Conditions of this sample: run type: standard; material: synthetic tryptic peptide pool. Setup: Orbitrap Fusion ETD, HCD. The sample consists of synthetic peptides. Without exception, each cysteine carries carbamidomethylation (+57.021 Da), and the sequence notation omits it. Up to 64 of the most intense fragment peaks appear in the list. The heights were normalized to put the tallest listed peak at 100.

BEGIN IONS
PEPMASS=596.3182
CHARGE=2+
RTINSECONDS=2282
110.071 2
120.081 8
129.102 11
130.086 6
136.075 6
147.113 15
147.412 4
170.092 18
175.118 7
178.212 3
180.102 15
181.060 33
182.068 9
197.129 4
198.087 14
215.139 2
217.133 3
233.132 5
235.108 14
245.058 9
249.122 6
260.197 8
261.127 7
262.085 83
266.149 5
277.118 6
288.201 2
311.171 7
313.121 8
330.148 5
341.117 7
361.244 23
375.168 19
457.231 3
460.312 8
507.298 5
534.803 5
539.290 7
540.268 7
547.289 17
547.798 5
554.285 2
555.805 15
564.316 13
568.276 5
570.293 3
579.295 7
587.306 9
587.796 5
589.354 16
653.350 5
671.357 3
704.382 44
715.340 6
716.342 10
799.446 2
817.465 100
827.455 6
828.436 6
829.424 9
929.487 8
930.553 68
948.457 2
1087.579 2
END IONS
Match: NM(ox)ILDEVTLK
Reliability: 99%
PTMs: oxidation on M2 | Monoisotopic mass: 1190.6217 Da | Precursor mass error: +0.1 ppm | Matched intensity: 62% | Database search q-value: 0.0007 | Precursor neutral mass: 1190.622 Da | Residues the ladder does not order: none
Peak annotations: 129.102: y1-H2O, 130.086: y1-NH3, 147.113: y1, 197.129: int. TL-H2O, 198.087: b2-CH4SO, 215.139: int. TL, 233.132: int. M(ox)I-CO, 245.058: b2-NH3, 260.197: y2, 261.127: int. M(ox)I, 262.085: b2, 311.171: b3-CH4SO, 361.244: y3, 375.168: b3, 457.231: int. LDEV, 460.312: y4, 507.298: y9-CH4SO++, 539.290: y9++, 564.316: parent-CH4SO++, 587.306: parent-H2O++, 589.354: y5, 704.382: y6, 817.465: y7, 930.553: y8